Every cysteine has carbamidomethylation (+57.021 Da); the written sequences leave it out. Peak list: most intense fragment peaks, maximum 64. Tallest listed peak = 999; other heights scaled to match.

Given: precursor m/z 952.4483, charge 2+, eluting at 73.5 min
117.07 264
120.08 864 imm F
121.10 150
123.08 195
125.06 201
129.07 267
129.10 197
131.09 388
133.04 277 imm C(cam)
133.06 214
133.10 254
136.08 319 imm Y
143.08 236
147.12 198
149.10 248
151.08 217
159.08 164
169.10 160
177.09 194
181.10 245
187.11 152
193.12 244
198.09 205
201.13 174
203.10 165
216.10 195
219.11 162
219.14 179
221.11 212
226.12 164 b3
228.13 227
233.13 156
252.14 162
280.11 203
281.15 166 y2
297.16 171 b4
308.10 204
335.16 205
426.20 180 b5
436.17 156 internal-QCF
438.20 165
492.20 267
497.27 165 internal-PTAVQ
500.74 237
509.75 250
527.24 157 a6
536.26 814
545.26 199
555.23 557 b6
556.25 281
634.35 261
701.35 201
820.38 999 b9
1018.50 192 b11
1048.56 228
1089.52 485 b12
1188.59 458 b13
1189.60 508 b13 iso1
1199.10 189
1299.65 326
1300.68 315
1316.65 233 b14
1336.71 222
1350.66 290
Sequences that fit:
1. APGAEEPPAPTAVQCFVY - 0.99
Mods: only the fixed ones; Formula: C86H126N20O27S; Precursor error: -0.1 ppm; Matched intensity: 36%; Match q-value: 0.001; Protein match: Gamma-glutamylaminecyclotransferase (GGACT, Q9BVM4); Protein positions: 102-119; Species: Homo sapiens; Peptide ends: one end was not made by the enzyme

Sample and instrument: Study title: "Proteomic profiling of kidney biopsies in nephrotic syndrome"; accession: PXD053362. The biological source of the sample is Homo sapiens. Experimental condition: material: laser-microdissected kidney biopsy tissue (FFPE); clinical group: idiopathic nephrotic syndrome. Proteolysis was carried out with trypsin. Which instrument and fragmentation? Orbitrap Exploris 480 and HCD.